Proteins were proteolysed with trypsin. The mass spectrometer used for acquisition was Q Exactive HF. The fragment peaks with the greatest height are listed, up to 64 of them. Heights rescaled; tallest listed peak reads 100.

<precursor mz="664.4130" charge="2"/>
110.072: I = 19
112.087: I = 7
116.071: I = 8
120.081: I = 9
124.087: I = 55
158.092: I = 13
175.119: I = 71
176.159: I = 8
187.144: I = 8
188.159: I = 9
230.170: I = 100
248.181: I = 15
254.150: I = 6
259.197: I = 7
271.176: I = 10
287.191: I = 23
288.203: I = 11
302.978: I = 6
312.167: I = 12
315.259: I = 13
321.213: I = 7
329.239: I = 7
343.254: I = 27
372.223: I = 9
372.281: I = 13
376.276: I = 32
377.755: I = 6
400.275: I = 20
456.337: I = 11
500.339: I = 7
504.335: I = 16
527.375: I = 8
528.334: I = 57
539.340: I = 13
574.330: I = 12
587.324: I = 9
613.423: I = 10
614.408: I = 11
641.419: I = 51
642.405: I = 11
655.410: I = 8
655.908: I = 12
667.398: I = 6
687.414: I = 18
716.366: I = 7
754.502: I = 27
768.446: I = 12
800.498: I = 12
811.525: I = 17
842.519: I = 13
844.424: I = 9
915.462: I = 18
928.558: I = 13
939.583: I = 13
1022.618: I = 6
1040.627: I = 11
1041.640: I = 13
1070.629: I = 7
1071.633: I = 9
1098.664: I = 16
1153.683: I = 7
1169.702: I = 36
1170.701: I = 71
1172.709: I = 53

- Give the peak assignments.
  175.119: y1 +R | 288.203: y2 +L | 574.330: y5 +GQT | 687.414: y6 +L | 800.498: y7 +I | 928.558: y8 +Q | 1041.640: y9 +L | 287.191: b1 +(tmt)-G | 400.275: b2 +L | 528.334: b3 +Q | 641.419: b4 +I | 754.502: b5 +L | 811.525: b6 +G | 939.583: b7 +Q | 1040.627: b8 +T | 158.092: y1-NH3 | 271.176: y2-NH3 | 372.223: y3-NH3 | 1022.618: b8-H2O | 259.197: a1 | 372.281: a2 | 500.339: a3 | 613.423: a4 | 655.410: p-H2O 2+ | 655.908: p-NH3 2+ | 112.087: immonium R-NH3 | 230.170: whole tag

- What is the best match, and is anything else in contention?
  #1 (tmt)-GLQILGQTLR (confident, 99%)
Apparently also in the isolation window: (tmt)-IEDEQALAM(ox)QLQK(tmt) (3+, m/z 664.37): 376.276: y1 | 504.335: y2 | 587.324: b3 | 716.366: b4 | 844.424: b5 | 915.462: b6